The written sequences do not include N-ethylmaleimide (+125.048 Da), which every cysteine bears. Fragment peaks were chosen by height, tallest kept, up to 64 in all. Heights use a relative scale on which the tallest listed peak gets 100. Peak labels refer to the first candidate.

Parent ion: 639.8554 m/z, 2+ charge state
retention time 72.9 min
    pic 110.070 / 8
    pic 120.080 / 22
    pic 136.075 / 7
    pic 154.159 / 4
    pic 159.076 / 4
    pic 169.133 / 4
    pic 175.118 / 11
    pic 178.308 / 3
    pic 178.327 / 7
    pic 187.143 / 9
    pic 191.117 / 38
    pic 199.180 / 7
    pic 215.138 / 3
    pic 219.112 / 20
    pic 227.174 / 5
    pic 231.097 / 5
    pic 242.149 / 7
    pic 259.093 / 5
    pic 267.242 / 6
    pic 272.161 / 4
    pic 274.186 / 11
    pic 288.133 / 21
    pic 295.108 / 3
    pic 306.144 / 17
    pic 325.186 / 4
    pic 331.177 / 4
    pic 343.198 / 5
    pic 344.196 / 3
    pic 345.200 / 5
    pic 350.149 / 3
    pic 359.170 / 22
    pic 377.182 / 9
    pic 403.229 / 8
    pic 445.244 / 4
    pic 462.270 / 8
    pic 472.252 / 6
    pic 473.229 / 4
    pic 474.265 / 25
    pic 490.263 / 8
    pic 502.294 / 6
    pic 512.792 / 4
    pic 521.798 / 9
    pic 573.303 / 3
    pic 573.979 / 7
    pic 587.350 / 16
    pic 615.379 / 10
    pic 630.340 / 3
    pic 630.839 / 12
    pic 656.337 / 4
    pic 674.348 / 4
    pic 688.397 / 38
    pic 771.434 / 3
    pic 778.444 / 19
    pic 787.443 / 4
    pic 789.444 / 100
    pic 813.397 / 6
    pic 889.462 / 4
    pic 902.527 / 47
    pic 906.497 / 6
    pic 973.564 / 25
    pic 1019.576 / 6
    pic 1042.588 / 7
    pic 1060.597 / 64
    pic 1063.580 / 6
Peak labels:
* 175.118 = y1 +R
* 274.186 = y2 +V
* 403.229 = y3 +E
* 474.265 = y4 +A
* 587.350 = y5 +L
* 688.397 = y6 +T
* 789.444 = y7 +T
* 902.527 = y8 +L
* 973.564 = y9 +A
* 1060.597 = y10 +S
* 219.112 = b2 +AF
* 306.144 = b3 +S
* 377.182 = b4 +A
* 490.263 = b5 +L
* 771.434 = y7-H2O
* 1042.588 = y10-H2O
* 521.798 = y10-H2O²⁺
* 288.133 = b3-H2O
* 359.170 = b4-H2O
* 472.252 = b5-H2O
* 573.303 = b6-H2O
* 674.348 = b7-H2O
* 191.117 = a2
* 462.270 = a5
* 159.076 = internal-SA
* 187.143 = internal-LT-CO
* 215.138 = internal-LT
* 272.161 = internal-SAL
* 120.080 = immonium F
Call: AFSALTTLAEVR
Confidence: high
Modifications: none | Monoisotopic mass: 1277.6980 Da | Bond coverage: 10 of 11 | Measured neutral mass: 1277.696 Da | Order not shown by the fragments: A1-F2

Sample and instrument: Species listed for the study: Yarrowia lipolytica and Rhodotorula toruloides. Conditions of this sample: strain: IFO0880; material: cells; method: label-free data-dependent acquisition, Orbitrap Fusion Lumos. The proteins underwent trypsin digestion. Fragment ions were generated by HCD.